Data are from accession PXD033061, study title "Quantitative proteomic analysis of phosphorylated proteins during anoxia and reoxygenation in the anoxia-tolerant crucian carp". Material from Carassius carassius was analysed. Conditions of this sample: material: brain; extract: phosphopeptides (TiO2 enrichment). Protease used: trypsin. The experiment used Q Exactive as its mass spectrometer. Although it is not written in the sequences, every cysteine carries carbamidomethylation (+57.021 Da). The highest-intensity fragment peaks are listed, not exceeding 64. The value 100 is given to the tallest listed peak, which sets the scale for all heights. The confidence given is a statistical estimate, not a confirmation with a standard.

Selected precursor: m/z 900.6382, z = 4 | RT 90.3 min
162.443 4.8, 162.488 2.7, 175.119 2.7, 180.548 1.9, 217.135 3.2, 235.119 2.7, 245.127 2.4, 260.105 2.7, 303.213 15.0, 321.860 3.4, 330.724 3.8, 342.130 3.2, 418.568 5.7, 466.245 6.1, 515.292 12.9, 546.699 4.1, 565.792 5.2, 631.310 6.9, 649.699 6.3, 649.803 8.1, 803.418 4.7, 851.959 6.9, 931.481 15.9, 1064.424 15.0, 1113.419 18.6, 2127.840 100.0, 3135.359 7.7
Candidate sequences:
- MLPHAPGVQMQAIPEDAVQEDS[+79.9663]GDEEDDPDKR - 90%
PTMs: phosphorylation on S22
Elemental formula: C145H228N41O60PS2
Intensity explained: 78%
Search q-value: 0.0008
From protein: Histone deacetylase 1 (LOC113119558, A0A6P6RGL8)
Measured neutral mass: 3598.524 Da
Assigned peaks:
162.443 4.8 ?, 162.488 2.7 ?, 175.119 2.7 y1, 180.548 1.9 ?, 217.135 3.2 a2, 235.119 2.7 int. PH, 245.127 2.4 b2, 260.105 2.7 int. QM, 303.213 15.0 y2, 321.860 3.4 ?, 330.724 3.8 ?, 342.130 3.2 int. PED, 418.568 5.7 ?, 466.245 6.1 b9^2, 515.292 12.9 y4, 546.699 4.1 ?, 565.792 5.2 ?, 631.310 6.9 b12^2, 649.699 6.3 ?, 649.803 8.1 ?, 803.418 4.7 b8, 851.959 6.9 ?, 931.481 15.9 b9, 1064.424 15.0 y19-98^2, 1113.419 18.6 y19^2, 2127.840 100.0 y19-98, 3135.359 7.7 ?